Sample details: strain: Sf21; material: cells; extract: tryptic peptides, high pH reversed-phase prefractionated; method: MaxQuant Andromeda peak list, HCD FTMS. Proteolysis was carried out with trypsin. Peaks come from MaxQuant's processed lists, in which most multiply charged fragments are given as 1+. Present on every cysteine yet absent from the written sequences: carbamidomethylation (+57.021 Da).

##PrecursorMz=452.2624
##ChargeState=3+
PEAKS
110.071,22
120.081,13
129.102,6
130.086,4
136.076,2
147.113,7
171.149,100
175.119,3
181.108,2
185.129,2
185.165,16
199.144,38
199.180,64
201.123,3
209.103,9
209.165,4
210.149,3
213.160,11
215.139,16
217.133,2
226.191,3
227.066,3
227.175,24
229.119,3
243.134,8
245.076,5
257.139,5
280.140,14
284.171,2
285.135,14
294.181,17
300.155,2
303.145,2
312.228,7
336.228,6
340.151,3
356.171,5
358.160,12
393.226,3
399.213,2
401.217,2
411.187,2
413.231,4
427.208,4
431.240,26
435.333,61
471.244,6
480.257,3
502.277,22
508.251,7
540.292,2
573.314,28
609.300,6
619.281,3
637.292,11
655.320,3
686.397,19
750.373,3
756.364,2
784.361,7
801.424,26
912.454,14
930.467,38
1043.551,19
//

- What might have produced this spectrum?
  VVLLEDLAAHFK
Confidence: firm

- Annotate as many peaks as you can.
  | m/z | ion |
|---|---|
| 110.071 | immonium H |
| 120.081 | immonium F |
| 129.102 | y1-18 |
| 130.086 | y1-17 |
| 147.113 | y1 |
| 171.149 | a2 |
| 181.108 | int AH-28 |
| 185.129 | int LA |
| 185.165 | int VL-28 |
| 199.144 | b2 |
| 199.180 | int LL-28 |
| 201.123 | int DL-28 |
| 209.103 | int AH |
| 213.160 | int VL |
| 215.139 | int LE-28 |
| 227.066 | int ED-18 |
| 227.175 | int LL |
| 229.119 | int DL |
| 243.134 | int LE |
| 245.076 | int ED |
| 257.139 | int HF-28 |
| 280.140 | int AAH |
| 285.135 | int HF |
| 294.181 | y2 |
| 300.155 | int DLA |
| 312.228 | b3 |
| 340.151 | int LED-18 |
| 356.171 | int AHF |
| 358.160 | int LED |
| 393.226 | int LAAH |
| 401.217 | y7(2+) |
| 413.231 | y3-18 |
| 427.208 | int AAHF |
| 431.240 | y3 |
| 471.244 | int LLED |
| 502.277 | y4 |
| 573.314 | y5 |
| 686.397 | y6 |
| 801.424 | y7 |
| 912.454 | y8-18 |
| 930.467 | y8 |
| 1043.551 | y9 |

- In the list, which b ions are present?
  b2 and b3.

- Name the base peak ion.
  m/z 171.149 = a2; the first 2 residues (VV), charge 1+, minus CO.

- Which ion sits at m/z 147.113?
  The ion observed at m/z 147.113 is y1. It represents the last residue (K), charge 1+.